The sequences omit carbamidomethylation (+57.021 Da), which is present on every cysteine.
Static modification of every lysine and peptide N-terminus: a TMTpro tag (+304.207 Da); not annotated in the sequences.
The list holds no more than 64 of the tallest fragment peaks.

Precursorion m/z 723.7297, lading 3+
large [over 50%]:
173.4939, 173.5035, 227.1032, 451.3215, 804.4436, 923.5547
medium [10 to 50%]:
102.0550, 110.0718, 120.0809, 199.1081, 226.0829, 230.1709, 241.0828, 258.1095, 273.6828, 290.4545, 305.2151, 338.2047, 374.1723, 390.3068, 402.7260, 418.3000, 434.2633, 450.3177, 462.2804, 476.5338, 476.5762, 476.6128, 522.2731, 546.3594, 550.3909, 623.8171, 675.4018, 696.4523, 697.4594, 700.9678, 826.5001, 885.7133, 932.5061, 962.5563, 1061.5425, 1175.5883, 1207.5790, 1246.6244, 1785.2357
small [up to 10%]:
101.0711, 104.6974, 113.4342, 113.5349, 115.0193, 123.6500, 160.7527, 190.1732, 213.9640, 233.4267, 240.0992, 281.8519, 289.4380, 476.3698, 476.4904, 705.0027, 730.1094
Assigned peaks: [(101.0711, "immonium Q"), (102.0550, "immonium E"), (120.0809, "immonium F"), (199.1081, "internal PE-CO"), (227.1032, "internal PE"), (240.0992, "internal QE-H2O"), (258.1095, "internal QE"), (305.2151, "tag ion"), (374.1723, "internal PEF"), (390.3068, "a1"), (418.3000, "b1"), (451.3215, "y1"), (462.2804, "y5 2+"), (546.3594, "b2"), (550.3909, "y2"), (675.4018, "b3"), (697.4594, "y3"), (804.4436, "b4"), (826.5001, "y4"), (923.5547, "y5"), (932.5061, "b5"), (1061.5425, "b6"), (1175.5883, "b7"), (1246.6244, "b8")]
Top hit: LQEEQENAPEFVK
Confidence in the match: very strong
Chemical formula: C84[13C]14H155N19[15N]4O31
Calculated mass: 2168.1610 Da
Precursor mass error: +2.9 ppm
Intensity explained: 60%
From protein: Protein FAM107B (Fam107b, Q3TGF2)
Species: Mus musculus
Order not shown by the fragments: none

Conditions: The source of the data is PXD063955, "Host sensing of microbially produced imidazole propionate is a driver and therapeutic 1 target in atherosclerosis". The specimen is from Mus musculus. Digestion was done with trypsin. MS2 spectra: HCD, acquired on Orbitrap Fusion.